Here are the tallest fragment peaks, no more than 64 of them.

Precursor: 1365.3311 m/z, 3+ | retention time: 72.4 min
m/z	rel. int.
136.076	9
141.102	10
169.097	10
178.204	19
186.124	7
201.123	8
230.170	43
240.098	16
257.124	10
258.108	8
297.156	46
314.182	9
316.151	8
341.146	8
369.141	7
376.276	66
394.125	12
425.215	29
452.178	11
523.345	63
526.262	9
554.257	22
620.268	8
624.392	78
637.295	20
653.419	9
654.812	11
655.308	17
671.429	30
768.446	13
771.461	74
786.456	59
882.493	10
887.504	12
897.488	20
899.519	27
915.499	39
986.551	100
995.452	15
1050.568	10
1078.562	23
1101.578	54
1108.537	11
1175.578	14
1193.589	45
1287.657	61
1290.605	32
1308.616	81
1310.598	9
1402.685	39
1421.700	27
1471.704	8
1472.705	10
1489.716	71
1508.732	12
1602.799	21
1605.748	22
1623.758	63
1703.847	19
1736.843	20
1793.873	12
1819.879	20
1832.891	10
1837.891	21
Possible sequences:
#1 EALK[TMT6plex]DEYDDLSDLTPAQQETLSDWDSQFTFK[TMT6plex] (confidence 99%)
Error: -0.5 ppm | Intensity explained: 91% | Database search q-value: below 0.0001 | Species: Mus musculus
Annotation: 376.276 -> y1 +K[TMT6plex], 523.345 -> y2 +F, 624.392 -> y3 +T, 771.461 -> y4 +F, 899.519 -> y5 +Q, 986.551 -> y6 +S, 1101.578 -> y7 +D, 1287.657 -> y8 +W, 1402.685 -> y9 +D, 1489.716 -> y10 +S, 1602.799 -> y11 +L, 1703.847 -> y12 +T, 1832.891 -> y13 +E, 671.429 -> b4, 786.456 -> b5 +D, 915.499 -> b6 +E, 1078.562 -> b7 +Y, 1193.589 -> b8 +D, 1308.616 -> b9 +D, 654.812 -> b9^2+, 1421.700 -> b10 +L, 1508.732 -> b11 +S, 1623.758 -> b12 +D, 1736.843 -> b13 +L, 1837.891 -> b14 +T, 882.493 -> y5-17, 1471.704 -> y10-18, 653.419 -> b4-18, 768.446 -> b5-18, 897.488 -> b6-18, 1175.578 -> b8-18, 1290.605 -> b9-18, 1605.748 -> b12-18, 1819.879 -> b14-18, 887.504 -> a6, 1050.568 -> a7, 141.102 -> int. PA-28, 169.097 -> int. PA, 201.123 -> int. LS, 240.098 -> int. QE-18, 257.124 -> int. QQ, 258.108 -> int. QE, 297.156 -> int. PAQ, 316.151 -> int. DLS, 394.125 -> int. YDD, 425.215 -> int. PAQQ, 554.257 -> int. PAQQE, 655.308 -> int. PAQQET, 136.076 -> imm Y, 230.170 -> whole tag, 1472.705 -> y10-18 M+1

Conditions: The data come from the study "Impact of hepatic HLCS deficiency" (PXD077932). Sample source (organism): Mus musculus. Sample details: run type: fraction series; material: liver; genotype: Hlcs floxed; time: 24 h fasted; tmt mix: eGFP-injected control and iCre-injected Hlcs liver knockout; fraction: 16. The proteins underwent trypsin digestion. Mass spectrometer: Orbitrap Fusion Lumos. Fragmentation method: HCD.